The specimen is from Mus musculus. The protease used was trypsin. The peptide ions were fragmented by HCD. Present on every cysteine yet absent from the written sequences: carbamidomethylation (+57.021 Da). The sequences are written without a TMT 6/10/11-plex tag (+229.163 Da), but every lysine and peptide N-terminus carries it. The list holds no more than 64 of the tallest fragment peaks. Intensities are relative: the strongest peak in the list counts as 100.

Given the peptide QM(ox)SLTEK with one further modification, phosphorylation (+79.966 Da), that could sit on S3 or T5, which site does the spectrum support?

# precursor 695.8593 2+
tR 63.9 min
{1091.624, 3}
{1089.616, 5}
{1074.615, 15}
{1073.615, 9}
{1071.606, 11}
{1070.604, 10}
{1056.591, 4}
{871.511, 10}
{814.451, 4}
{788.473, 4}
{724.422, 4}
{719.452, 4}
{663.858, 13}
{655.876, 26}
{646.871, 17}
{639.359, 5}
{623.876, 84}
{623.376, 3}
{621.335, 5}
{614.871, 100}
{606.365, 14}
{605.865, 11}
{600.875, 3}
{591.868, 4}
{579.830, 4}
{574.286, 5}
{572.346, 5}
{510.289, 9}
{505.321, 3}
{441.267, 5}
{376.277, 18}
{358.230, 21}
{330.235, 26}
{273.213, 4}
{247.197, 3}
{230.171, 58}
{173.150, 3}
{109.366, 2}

A modification at S3 accounts for y3 at 606.365 and y4 at 719.452, whereas one at T5 does not. The modification lies on S3, hence QM(ox)S(ph)LTEK.

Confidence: very strong
Peaks accounted for:
376.277	y1
505.321	y2
606.365	y3
719.452	y4
358.230	b1
788.473	y5-H3PO4
441.267	b2-CH4SO
574.286	b3-H3PO4
330.235	a1
646.871	precursor-H3PO4++
663.858	precursor-CH4SO++
230.171	cleaved tag